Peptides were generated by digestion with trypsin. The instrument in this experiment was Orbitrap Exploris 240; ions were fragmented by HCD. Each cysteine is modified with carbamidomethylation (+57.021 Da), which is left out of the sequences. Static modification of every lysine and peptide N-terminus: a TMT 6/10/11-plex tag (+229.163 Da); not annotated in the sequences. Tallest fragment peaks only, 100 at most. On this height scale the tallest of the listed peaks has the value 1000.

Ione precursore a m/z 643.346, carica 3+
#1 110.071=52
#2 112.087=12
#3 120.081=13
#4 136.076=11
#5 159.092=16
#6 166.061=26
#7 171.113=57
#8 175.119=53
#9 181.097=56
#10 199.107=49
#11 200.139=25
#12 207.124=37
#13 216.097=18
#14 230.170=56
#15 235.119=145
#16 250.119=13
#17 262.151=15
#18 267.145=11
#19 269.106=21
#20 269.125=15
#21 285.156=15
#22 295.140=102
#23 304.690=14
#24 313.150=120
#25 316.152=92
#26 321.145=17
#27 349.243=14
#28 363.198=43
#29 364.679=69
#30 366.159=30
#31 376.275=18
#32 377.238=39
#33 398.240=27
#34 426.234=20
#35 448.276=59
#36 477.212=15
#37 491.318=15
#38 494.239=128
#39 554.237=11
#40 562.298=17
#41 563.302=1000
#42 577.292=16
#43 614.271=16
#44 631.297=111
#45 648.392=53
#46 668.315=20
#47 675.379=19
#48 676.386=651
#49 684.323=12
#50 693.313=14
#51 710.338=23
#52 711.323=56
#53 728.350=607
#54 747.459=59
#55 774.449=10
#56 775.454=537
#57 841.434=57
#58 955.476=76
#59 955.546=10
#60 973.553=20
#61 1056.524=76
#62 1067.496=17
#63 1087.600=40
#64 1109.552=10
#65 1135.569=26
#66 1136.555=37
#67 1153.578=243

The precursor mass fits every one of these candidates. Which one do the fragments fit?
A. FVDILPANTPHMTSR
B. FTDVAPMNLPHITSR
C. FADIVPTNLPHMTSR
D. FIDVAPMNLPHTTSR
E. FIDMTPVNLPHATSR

Final answer: C, FADIVPTNLPHMTSR. In terms of matched b and y ions, the counts are 9 for A, 4 for B, 20 for C, 8 for D and 4 for E.

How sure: confident, 99%
Annotated peaks: [(563.30, "b3+"), (676.39, "b4+"), (728.35, "y6+"), (775.45, "b5+"), (1153.58, "y10+"), (235.12, "internal PH"), (494.24, "y4+"), (313.15, "internal PTN"), (631.30, "y5+"), (295.14, "internal PTN-H2O"), (316.15, "y5++"), (1056.52, "y9+"), (955.48, "y8+"), (364.68, "y6++"), (448.28, "b2+"), (747.46, "a5+"), (841.43, "y7+"), (171.11, "internal PT-CO"), (181.10, "internal PT-H2O"), (230.17, "intact tag"), (711.32, "y6-NH3+"), (175.12, "y1+"), (648.39, "a4+"), (110.07, "H immonium"), (199.11, "internal PT"), (363.20, "y3+"), (1087.60, "b8+"), (377.24, "b1+"), (1136.56, "y10-NH3+"), (207.12, "internal PH-CO"), (366.16, "internal PHM"), (1135.57, "y10-H2O+"), (710.34, "y6-H2O+"), (269.11, "internal HM"), (973.55, "b7+"), (426.23, "internal PTNL"), (216.10, "internal TN"), (577.29, "y10++"), (614.27, "y5-NH3+"), (477.21, "y4-NH3+"), (262.15, "y2+"), (349.24, "a1+"), (120.08, "F immonium"), (112.09, "R-NH3 immonium"), (554.24, "internal PHMTS"), (955.55, "b7-H2O+")]